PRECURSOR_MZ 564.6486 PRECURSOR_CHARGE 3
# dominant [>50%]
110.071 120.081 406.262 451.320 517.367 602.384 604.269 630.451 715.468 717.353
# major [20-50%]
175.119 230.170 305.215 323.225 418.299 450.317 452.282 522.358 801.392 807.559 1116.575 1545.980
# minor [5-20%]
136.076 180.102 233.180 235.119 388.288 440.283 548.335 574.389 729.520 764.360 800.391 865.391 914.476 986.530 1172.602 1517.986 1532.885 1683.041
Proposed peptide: (+304.21)-TPVLLM(+15.99)LGQEDR, 99%
Modified residues: a TMTpro tag on the N-terminus and oxidation on M6
Chemical formula: C67[13C]7H127N17[15N]2O23S
Protein's organism: Rattus norvegicus
Labelled peaks:
175.119,y1
604.269,y5
717.353,y6
406.262,b1
602.384,b3
715.468,b4
800.391,y7-CH4SO
1172.602,y10-NH3
574.389,a3
305.215,whole tag

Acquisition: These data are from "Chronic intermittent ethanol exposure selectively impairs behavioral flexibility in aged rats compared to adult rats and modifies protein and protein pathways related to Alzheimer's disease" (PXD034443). Sample organism: Rattus norvegicus. Experimental condition: material: hippocampus; time: aged (70 weeks old at start); tmt mix: ethanol gavage and water gavage rats; fraction: 6. The proteins had been digested by trypsin. Acquired on Q Exactive HF.